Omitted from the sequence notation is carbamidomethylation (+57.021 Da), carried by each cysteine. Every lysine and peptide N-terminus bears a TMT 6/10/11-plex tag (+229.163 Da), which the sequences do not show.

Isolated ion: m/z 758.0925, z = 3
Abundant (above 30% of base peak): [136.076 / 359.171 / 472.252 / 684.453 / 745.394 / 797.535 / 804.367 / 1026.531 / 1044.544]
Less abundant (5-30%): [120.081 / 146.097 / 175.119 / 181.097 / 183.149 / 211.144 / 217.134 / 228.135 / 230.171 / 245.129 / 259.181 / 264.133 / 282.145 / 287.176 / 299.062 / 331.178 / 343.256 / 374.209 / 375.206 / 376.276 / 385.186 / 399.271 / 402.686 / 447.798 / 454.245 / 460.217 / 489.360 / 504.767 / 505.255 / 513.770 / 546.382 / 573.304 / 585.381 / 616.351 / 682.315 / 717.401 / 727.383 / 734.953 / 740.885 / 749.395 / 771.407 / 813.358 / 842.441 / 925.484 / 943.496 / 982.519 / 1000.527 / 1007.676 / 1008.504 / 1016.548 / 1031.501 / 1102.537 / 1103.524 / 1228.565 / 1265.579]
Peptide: ELLVLPIYANLPSDMQAR
ID confidence: very strong, 98%
Molecular formula: C100[13C]4H171N24[15N]O29S
Monoisotopic mass: 2271.2500 Da
Precursor error: +2.5 ppm
Backbone bonds with an ion: 10 of 17
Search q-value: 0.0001
Protein: Pre-mRNA-splicing factor ATP-dependent RNA helicase DHX16 (Dhx16, A0A9K3Y7B8)
Protein positions: 644-661
Species: Rattus norvegicus
Precursor neutral mass: 2271.256 Da
Order not shown by the fragments: E1-L3, P6-I7, N10-L11, P12-D14, Q16-A17
Fragment ions:
* 136.076 = imm(Y)
* 175.119 = y1
* 230.171 = intact tag
* 374.209 = y3
* 402.686 = y7++
* 505.255 = y4
* 585.381 = b3
* 684.453 = b4
* 797.535 = b5
* 804.367 = y7
* 1007.676 = b7
* 1031.501 = y9
* 1102.537 = y10
* 1265.579 = y11

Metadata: The sample analysed here came from Rattus norvegicus. Recorded for this sample: material: adenohypophysis; multiplexed conditions: negative control and GnRH (gonadorelin) treated. The sample was digested using trypsin. Spectra were acquired by HCD fragmentation; the instrument was Q Exactive HF.